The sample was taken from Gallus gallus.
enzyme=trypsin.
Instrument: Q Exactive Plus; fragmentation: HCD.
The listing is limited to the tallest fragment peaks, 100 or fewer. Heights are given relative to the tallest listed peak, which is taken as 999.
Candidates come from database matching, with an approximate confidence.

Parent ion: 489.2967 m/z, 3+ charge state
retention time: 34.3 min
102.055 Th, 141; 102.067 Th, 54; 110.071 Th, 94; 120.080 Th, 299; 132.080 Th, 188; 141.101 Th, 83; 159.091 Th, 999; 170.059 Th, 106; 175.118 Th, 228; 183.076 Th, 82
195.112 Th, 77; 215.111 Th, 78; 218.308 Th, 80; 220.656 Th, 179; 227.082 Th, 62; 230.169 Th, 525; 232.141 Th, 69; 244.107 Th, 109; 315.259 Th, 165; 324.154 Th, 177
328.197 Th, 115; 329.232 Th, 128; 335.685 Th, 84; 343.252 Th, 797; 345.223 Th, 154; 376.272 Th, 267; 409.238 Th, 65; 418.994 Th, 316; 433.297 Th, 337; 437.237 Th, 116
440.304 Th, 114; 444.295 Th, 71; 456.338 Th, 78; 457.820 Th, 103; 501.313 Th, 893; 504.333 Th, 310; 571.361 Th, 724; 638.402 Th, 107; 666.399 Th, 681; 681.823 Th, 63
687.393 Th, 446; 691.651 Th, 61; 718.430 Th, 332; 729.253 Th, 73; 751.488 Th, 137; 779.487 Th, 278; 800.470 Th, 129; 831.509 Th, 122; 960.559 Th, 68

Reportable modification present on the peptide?
Yes, the peptide has a TMT 6/10/11-plex tag on the N-terminus.

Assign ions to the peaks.
y1 (175.118), y2 (232.141), y3 (345.223), y4 (444.295), y5 (501.313), y6 (687.393), y7 (800.470), b1 (343.252), b2 (440.304), b4 (666.399), b5 (779.487), y2-17 (215.111), y3-17 (328.197), y6-17^2 (335.685), a1 (315.259), a4 (638.402), a5 (751.488), int. PP (195.112), int. WG (244.107), int. PPE (324.154), int. PPEL (437.237), imm E (102.055), imm W (159.091), intact tag (230.169)

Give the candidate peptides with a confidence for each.
(tmt)-LPPELWGVLGR
Estimated confidence: very high
Other candidates: none found
Probably mixed in: (tmt)-LIDFLEAGK(tmt), 3+, precursor 488.63. Ions: y1 (376.272), y2 (433.297), b2 (456.338), y3 (504.333), b3 (571.361), b4 (718.430), b5 (831.509), b6 (960.559)